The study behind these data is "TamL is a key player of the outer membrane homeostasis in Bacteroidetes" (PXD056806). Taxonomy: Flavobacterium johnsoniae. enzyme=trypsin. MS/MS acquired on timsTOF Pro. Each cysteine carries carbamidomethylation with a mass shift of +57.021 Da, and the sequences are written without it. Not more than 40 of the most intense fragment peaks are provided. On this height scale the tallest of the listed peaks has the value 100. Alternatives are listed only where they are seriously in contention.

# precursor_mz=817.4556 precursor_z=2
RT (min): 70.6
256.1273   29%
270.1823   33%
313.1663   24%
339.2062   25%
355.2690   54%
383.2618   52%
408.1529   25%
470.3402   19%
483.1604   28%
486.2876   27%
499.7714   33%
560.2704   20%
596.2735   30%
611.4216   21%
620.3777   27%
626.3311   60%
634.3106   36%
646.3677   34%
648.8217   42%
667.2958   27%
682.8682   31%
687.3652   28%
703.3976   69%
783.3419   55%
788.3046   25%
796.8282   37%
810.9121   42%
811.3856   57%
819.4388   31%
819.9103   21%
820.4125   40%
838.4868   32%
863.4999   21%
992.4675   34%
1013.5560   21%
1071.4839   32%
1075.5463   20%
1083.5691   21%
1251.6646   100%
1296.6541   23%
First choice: LVGLPASPQDAVPEIK
Conf.: 0.90
PTMs: none
Formula: C74H124N18O23
Error: -7.4 ppm
Explained intensity: 33%
Backbone bonds with an ion: 5 of 15
Species: Flavobacterium johnsoniae
Observed mass: 1632.897 Da
Order taken from the database: L1-G3, P5-A6, S7-Q9, D10-V12, P13-K16
Labelled peaks:
1251.6646: y12
626.3311: y12 2+
355.2690: a4
383.2618: b4
270.1823: b3
682.8682: y13 2+
256.1273: internal-PAS
620.3777: b7-H2O
486.2876: y4
863.4999: b9
1083.5691: y10